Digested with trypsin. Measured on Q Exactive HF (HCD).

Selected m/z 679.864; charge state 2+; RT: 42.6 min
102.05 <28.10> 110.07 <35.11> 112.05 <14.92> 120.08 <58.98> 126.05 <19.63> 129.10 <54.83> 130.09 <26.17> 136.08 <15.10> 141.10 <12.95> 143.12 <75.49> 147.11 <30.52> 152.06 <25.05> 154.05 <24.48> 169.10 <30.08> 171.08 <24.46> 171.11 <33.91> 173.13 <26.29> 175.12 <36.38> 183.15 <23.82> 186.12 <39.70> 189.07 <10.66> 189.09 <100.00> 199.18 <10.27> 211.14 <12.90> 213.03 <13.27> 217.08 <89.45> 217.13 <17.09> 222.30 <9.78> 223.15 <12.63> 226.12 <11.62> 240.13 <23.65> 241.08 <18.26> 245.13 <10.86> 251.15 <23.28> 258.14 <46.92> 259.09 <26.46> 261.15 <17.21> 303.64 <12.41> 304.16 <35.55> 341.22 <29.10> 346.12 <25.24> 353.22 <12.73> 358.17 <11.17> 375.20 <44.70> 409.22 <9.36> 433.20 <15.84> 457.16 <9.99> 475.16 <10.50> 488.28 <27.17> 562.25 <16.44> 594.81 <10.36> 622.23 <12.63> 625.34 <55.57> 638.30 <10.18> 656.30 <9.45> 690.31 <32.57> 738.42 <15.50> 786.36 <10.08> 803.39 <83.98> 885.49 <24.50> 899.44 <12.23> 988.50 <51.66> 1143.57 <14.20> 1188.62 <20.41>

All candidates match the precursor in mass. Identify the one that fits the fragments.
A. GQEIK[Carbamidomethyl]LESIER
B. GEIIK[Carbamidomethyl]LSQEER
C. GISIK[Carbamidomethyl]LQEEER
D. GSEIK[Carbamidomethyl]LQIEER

Answer: C
The counts of b and y ions that match are 2 for A, 3 for B, 11 for C and 3 for D.

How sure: probable
Identified fragments: {"y1+": 175.12, "y2+": 304.16, "y3+": 433.20, "y4+": 562.25, "y5+": 690.31, "y6+": 803.39, "y7+": 988.50, "y9+": 1188.62, "y9++": 594.81, "b2+": 171.11, "b3+": 258.14, "y6-NH3+": 786.36, "b3-H2O+": 240.13, "b4-H2O+": 353.22, "a2+": 143.12, "immonium E": 102.05}